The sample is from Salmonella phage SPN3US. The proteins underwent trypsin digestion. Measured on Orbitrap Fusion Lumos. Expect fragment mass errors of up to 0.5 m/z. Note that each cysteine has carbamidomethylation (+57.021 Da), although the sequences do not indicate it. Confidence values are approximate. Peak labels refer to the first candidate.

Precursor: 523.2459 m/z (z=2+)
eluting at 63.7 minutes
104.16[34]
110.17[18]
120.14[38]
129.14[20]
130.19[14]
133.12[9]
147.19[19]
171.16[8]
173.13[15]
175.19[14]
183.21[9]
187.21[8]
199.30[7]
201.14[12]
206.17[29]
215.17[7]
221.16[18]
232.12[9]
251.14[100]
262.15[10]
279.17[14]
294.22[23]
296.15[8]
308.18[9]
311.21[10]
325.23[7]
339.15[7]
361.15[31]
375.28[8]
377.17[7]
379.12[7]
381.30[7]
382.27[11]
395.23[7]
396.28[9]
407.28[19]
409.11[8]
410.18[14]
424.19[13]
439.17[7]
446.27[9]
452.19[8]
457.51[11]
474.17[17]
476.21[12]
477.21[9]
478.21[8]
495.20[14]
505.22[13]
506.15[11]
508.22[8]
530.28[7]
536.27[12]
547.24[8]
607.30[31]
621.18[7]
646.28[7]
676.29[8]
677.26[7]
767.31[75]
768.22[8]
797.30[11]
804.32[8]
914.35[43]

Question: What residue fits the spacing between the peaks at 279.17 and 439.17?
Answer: Gap of 160.00 observed, consistent with residue mass 160.03 for cysteine (C) with carbamidomethylation.

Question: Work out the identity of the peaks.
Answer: 147.19 y1, 294.22 y2, 407.28 y3, 536.27 y4, 607.30 y5, 767.31 y6, 914.35 y7, 279.17 b2, 439.17 b3, 129.14 y1-H2O, 375.28 y6-H2O++, 621.18 b5-H2O, 251.14 a2, 120.14 Imm-F, 768.22 y6 M+1

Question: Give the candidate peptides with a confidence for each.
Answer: MFCAELFK
Probability: 0.99

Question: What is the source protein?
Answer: Uncharacterized protein (SPN3US_0074, G5DEG7), residues 132 to 139.